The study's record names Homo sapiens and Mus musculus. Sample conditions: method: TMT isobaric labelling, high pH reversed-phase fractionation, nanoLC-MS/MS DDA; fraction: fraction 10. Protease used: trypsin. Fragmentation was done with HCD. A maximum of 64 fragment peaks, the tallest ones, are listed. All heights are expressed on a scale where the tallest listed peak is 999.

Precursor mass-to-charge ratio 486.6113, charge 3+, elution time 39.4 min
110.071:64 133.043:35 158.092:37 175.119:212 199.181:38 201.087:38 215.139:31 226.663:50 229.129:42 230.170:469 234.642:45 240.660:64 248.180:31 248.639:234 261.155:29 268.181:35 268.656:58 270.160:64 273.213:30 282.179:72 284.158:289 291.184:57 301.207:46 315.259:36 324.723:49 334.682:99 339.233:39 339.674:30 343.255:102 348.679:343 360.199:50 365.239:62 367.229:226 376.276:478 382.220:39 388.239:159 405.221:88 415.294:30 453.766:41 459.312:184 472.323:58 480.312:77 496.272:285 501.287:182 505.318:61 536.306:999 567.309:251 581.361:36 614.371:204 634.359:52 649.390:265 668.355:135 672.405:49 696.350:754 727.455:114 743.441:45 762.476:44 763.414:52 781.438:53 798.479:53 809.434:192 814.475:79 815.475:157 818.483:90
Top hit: [+229.1629]-HEAELLC[+57.0215]K[+229.1629] [99%]
Modifications: a TMT 6/10/11-plex tag on the N-terminus, carbamidomethylation on C7 and a TMT 6/10/11-plex tag on K8 | Chemical formula: C58[13C]8H110N14[15N]2O18S | Precursor mass error: +0.5 ppm | Matched intensity: 64% | From protein: E1A-binding protein p400 (Ep400, Q8CHI8) | Organism: Mus musculus | Measured neutral mass: 1456.812 Da | Order taken from the database: none
Labelled peaks:
y1 +K[+229.1629] 376.276
y2 +C[+57.0215] 536.306
y2^2 268.656
y3 +L 649.390
y4 +L 762.476
b1 +[+229.1629]-H 367.229
b2 +E 496.272
b2^2 248.639
b3 +A 567.309
b3^2 284.158
b4 +E 696.350
b4^2 348.679
b5 +L 809.434
b5^2 405.221
b4-H2O^2 339.674
a1 339.233
a4 668.355
a5 781.438
int EA 201.087
immonium H 110.071
immonium C(cam) 133.043
tag ion 230.170